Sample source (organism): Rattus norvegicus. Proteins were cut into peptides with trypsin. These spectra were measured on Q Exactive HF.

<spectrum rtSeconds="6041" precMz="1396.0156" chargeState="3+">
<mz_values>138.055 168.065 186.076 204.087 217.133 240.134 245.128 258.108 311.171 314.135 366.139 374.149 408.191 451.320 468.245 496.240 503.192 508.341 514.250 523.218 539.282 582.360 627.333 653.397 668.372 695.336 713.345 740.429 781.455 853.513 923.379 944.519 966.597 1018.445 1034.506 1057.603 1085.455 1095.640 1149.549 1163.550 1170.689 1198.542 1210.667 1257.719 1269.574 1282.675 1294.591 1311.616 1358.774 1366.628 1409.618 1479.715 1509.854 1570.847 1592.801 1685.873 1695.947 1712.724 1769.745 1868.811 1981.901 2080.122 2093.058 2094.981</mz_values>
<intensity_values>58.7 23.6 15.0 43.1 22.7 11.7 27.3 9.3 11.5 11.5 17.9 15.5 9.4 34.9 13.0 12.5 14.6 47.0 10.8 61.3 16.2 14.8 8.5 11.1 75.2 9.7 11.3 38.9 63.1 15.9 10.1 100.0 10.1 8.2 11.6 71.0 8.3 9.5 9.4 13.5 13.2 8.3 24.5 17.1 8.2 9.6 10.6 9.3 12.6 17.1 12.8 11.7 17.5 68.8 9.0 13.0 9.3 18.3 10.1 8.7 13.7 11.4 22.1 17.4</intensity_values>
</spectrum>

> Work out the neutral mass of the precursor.
A neutral mass of 4185.025 Da follows from (m/z − 1.00728) × 3.

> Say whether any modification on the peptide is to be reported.
Yes, carbamidomethylation on C32 and a TMTpro tag on K34.

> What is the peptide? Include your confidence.
NMQEPIALHEMDTSNGVLLPFYDPDTSIIYLC[Carbamidomethyl]GK[TMTpro], 99%

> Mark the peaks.
  451.320 y1 +K[TMTpro]
  508.341 y2 +G
  668.372 y3 +C[Carbamidomethyl]
  781.455 y4 +L
  944.519 y5 +Y
  1057.603 y6 +I
  1170.689 y7 +I
  1257.719 y8 +S
  1358.774 y9 +T
  1570.847 y11 +PD
  1685.873 y12 +D
  2093.058 y15 +PFY
  374.149 b3 +NMQ
  503.192 b4 +E
  1034.506 b9
  1163.550 b10 +E
  1294.591 b11 +M
  1409.618 b12 +D
  217.133 PF-CO internal
  245.128 PF internal
  258.108 QE internal
  314.135 PDT internal
  408.191 PFY internal
  468.245 QEPI internal
  514.250 PDTSI internal
  523.218 PFYD internal
  627.333 PDTSII internal

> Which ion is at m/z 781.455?
Peak at m/z 781.455, assigned y4: the last 4 residues (LCGK), charge 1+.

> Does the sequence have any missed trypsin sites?
Missed cleavages: none.

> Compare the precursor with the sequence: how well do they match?
Referenced to the computed m/z of 1396.0217, the error is -4.4 ppm.

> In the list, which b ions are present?
b3, b4, b9, b10, b11 and b12.